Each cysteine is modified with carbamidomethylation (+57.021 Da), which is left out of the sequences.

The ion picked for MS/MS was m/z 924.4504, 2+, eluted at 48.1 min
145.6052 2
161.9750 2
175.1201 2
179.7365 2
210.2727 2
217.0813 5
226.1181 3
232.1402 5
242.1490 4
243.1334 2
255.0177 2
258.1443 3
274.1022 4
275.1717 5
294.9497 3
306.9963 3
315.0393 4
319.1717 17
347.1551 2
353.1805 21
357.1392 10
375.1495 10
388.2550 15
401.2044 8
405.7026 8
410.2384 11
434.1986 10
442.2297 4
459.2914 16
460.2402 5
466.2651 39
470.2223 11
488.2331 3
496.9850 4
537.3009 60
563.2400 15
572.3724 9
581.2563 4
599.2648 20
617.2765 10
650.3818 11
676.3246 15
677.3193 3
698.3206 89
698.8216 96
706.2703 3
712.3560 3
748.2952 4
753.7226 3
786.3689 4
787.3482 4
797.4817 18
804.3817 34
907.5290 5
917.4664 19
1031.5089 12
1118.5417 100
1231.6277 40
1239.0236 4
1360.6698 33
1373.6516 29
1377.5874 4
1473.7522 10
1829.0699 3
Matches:
  SEGTLEISNIQIEDSGR (prob. 0.99)
Elemental formula: C75H126N22O32
Mass error: -2.5 ppm
Matched intensity: 46%
Source protein: Leucine-rich repeat neuronal protein 1 (LRRN1, Q6UXK5)
Location: 480-496
Protein's organism: Homo sapiens
Order not shown by the fragments: S1-E2
What each peak is:
ion	m/z
y10	1118.54
y11	1231.63
y7	804.38
y12	1360.67
b6-H2O	599.26
y8	917.47
y3	319.17
y5	563.24
y6	676.32
y9	1031.51
b5-H2O	470.22
y13	1473.75
y4	434.20
b4-H2O	357.14
b4	375.15
b6	617.28
internal EGTL	401.20
a5	460.24
y2	232.14
b2	217.08
y7-H2O	786.37
b3	274.10
internal IQ	242.15
b7-H2O	712.36
b5	488.23
internal LE	243.13
a4	347.16
y1	175.12

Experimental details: Derived from Homo sapiens. Frag. method: HCD.